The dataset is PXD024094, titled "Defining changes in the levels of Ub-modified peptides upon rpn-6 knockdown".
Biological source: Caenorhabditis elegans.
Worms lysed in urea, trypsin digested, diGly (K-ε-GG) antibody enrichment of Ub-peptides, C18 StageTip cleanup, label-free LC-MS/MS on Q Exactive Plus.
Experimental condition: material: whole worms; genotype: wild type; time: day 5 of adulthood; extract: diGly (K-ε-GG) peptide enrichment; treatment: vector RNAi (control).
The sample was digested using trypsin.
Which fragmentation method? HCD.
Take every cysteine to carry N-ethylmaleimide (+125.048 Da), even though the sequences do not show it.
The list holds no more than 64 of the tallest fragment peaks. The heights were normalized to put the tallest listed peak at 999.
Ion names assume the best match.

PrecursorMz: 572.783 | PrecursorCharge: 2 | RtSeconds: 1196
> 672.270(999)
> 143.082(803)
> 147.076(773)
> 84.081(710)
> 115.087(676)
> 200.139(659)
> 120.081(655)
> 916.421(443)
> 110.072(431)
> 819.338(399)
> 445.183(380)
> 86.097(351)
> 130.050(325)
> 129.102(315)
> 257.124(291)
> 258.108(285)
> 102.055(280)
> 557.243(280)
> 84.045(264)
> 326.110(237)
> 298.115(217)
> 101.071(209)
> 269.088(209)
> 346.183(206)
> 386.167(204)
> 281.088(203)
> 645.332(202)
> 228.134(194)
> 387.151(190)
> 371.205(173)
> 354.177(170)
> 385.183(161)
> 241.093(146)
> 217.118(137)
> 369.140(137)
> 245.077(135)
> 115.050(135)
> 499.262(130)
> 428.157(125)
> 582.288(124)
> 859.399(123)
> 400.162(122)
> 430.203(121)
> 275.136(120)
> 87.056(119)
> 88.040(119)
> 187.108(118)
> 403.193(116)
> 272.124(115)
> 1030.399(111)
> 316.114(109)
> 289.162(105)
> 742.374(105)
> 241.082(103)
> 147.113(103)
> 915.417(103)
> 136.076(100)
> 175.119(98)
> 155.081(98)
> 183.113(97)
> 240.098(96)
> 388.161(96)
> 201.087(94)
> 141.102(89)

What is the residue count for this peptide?
9 residues in total.

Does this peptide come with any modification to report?
Yes, the peptide bears a diglycine remnant of ubiquitin on K6.

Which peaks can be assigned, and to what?
y1 +Q at 147.08; y2 +Q at 275.14; y3 +Q at 403.19; y4 +K[GG] at 645.33; b2 +AA at 143.08; b3 +E at 272.12; b4 +D at 387.15; b6 +LK[GG] at 742.37; y1-NH3 at 130.05; y2-H2O at 257.12; y2-NH3 at 258.11; y3-H2O at 385.18; y3-NH3 at 386.17; b4-H2O at 369.14; a2 at 115.09; AED internal at 316.11; K[GG]QQ internal at 499.26; immonium E-H2O at 84.05; immonium L/I at 86.10; immonium D at 88.04; immonium Q at 101.07; immonium E at 102.06

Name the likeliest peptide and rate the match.
AAEDLK[GG]QQQ - confident

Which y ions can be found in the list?
y1, y2, y3 and y4.

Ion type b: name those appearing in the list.
b2, b3, b4 and b6.

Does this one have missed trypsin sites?
No, none.

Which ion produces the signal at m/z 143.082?
Assignment for m/z 143.082: b2, i.e. the first 2 residues (AA), charge 1+.